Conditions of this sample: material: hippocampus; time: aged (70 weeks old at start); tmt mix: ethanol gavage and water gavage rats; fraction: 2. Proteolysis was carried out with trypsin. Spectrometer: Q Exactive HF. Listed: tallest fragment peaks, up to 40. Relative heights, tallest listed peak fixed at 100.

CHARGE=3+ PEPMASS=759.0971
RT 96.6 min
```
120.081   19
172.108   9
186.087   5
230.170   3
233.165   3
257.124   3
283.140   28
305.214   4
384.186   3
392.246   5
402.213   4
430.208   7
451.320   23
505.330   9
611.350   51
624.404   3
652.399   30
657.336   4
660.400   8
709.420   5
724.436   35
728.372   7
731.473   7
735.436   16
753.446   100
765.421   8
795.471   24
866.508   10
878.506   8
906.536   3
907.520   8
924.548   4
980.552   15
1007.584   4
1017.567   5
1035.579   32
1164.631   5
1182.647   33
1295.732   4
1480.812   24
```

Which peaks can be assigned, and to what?
y1 +K[+304.2071] (451.32); y2 +C[+57.0215] (611.35); y3 +L (724.44); y4 +A (795.47); y5 +A (866.51); y6 +N (980.55); b1 +[+304.2071]-S (392.25); b2 +L (505.33); b3 +F (652.40); b4 +T (753.45); b6 +PG (907.52); b7 +Q (1035.58); b8 +F (1182.65); b9 +I (1295.73); b11 +NA (1480.81); b4-H2O (735.44); b7-H2O (1017.57); b8-H2O (1164.63); a3 (624.40); a7 (1007.58); int. GQ (186.09); int. NAA (257.12); int. PGQ (283.14); int. TPGQ (384.19); int. PGQF (430.21); int. PGQFIN (657.34); immonium F (120.08); intact tag (305.21)

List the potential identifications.
[+304.2071]-SLFTPGQFINAALC[+57.0215]K[+304.2071]
Certainty: 0.99

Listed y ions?
y1, y2, y3, y4, y5 and y6.

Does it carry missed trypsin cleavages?
There are none.